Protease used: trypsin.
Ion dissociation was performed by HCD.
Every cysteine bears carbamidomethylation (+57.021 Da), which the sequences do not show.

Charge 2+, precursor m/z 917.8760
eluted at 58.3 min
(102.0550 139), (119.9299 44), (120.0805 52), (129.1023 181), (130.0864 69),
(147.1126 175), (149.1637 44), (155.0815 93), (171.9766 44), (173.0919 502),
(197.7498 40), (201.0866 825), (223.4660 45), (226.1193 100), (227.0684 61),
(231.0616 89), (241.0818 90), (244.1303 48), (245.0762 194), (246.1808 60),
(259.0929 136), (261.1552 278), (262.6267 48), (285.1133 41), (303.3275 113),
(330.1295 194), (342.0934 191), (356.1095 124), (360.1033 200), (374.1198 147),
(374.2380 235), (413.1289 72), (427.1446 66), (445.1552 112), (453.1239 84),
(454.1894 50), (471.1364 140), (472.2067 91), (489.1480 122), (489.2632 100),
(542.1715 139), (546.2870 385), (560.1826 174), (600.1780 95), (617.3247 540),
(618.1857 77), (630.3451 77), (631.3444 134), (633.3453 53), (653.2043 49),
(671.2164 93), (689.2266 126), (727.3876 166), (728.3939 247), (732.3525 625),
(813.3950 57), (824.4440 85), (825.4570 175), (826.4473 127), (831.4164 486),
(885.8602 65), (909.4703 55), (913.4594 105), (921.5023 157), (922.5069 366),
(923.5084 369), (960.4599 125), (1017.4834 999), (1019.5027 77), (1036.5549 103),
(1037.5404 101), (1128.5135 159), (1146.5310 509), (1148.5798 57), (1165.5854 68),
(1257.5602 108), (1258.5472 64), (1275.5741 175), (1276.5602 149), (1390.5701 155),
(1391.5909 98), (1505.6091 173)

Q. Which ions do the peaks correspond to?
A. 102.0550 -> imm. E, 129.1023 -> y1-H2O, 130.0864 -> y1-NH3, 147.1126 -> y1, 173.0919 -> a2, 201.0866 -> b2, 231.0616 -> internal DD, 241.0818 -> internal EE-H2O, 244.1303 -> y2-NH3, 245.0762 -> internal ED, 259.0929 -> internal EE, 261.1552 -> y2, 330.1295 -> b3, 342.0934 -> internal EDD-H2O, 356.1095 -> internal EED-H2O, 360.1033 -> internal EDD, 374.1198 -> internal EED, 374.2380 -> y3, 427.1446 -> b4-H2O, 445.1552 -> b4, 489.1480 -> internal EEDD, 489.2632 -> y4, 542.1715 -> b5-H2O, 546.2870 -> y5, 560.1826 -> b5, 617.3247 -> y6, 671.2164 -> b6-H2O, 689.2266 -> b6, 732.3525 -> y7, 831.4164 -> y8, 960.4599 -> y9, 1017.4834 -> y10, 1128.5135 -> y11-H2O, 1146.5310 -> y11, 1257.5602 -> y12-H2O, 1258.5472 -> y12-NH3, 1275.5741 -> y12, 1505.6091 -> y14

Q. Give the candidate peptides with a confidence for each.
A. AEEDDEEGEVDAGDLNK - near certain, 99%

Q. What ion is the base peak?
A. For m/z 1017.4834, the assignment is y10: the last 10 residues (GEVDAGDLNK), charge 1+.

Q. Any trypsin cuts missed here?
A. The peptide contains none.